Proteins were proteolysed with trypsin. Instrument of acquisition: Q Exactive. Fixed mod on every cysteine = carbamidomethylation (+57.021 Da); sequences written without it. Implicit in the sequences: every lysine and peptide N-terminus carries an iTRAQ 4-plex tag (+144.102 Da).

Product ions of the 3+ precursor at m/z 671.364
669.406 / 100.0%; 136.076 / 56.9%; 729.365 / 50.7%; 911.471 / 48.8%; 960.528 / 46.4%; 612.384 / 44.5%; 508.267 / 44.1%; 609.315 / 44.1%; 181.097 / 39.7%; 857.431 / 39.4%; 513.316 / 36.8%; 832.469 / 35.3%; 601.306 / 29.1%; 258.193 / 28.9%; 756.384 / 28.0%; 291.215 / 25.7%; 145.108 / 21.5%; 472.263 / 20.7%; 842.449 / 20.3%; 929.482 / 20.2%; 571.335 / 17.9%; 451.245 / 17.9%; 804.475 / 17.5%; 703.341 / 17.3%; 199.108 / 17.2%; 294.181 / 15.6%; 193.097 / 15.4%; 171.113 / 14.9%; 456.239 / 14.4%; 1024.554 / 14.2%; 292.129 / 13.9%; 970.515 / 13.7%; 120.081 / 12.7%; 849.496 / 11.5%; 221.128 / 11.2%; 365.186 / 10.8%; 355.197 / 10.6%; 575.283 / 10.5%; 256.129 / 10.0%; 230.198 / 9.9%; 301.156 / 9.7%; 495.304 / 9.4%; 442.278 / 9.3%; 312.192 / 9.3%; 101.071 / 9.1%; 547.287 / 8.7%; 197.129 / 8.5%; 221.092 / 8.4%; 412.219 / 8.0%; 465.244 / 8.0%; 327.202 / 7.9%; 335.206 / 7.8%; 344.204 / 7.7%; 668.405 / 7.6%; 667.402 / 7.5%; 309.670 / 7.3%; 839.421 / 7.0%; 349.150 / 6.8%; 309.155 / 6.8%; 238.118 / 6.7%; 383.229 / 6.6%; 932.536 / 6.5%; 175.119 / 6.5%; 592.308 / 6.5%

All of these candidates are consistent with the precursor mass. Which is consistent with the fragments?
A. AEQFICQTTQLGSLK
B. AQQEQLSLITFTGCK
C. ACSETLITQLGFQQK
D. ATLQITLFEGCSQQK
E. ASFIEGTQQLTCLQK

Answer: B
How many b and y ions match? 1 for A, 13 for B, 1 for C, 1 for D and 1 for E.

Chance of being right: 0.99
Ions assigned: imm(Q) = 101.071 | imm(F) = 120.081 | tag ion = 145.108 | y1 = 291.215 | b2 = 344.204 | y2 = 451.245 | b3 = 472.263 | y3 = 508.267 | b4 = 601.306 | y4 = 609.315 | b5 = 729.365 | y5 = 756.384 | y6-18 = 839.421 | b6 = 842.449 | y6 = 857.431 | b7-18 = 911.471 | b7 = 929.482 | y7 = 970.515 | b8-18 = 1024.554